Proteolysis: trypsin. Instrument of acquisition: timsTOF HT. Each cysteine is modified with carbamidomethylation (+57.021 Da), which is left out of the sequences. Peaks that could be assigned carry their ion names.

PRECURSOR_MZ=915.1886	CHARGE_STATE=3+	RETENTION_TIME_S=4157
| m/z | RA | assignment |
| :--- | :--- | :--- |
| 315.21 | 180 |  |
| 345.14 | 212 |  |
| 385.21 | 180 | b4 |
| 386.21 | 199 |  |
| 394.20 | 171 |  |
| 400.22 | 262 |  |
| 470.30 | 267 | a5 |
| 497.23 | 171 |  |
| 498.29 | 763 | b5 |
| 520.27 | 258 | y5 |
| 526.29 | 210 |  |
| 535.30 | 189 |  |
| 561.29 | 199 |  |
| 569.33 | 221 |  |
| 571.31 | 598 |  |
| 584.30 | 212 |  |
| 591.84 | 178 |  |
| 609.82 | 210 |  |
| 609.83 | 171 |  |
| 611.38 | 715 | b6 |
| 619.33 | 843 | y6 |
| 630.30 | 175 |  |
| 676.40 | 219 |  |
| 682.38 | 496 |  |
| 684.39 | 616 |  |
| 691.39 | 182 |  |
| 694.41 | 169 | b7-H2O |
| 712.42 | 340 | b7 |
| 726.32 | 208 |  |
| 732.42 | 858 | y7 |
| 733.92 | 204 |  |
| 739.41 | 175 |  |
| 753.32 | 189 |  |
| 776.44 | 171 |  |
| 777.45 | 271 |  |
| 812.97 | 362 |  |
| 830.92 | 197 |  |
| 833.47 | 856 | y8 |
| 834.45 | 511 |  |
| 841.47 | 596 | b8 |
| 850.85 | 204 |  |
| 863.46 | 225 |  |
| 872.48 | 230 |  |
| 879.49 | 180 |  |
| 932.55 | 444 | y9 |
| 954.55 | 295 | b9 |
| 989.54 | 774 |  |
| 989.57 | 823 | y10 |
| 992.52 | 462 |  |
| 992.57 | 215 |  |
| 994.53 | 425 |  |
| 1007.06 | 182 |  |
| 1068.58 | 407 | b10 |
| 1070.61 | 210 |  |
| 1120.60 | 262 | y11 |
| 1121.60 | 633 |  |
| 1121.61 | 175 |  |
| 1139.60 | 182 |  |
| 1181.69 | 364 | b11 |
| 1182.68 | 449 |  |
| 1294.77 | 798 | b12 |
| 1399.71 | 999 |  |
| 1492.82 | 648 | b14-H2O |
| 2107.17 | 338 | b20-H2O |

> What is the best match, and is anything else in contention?
IGDVLITEINILSEIMGVTLVNASTK
Certainty: 99%
Not ruled out: none

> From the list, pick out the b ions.
b4, b5, b6, b7, b8, b9, b10, b11 and b12.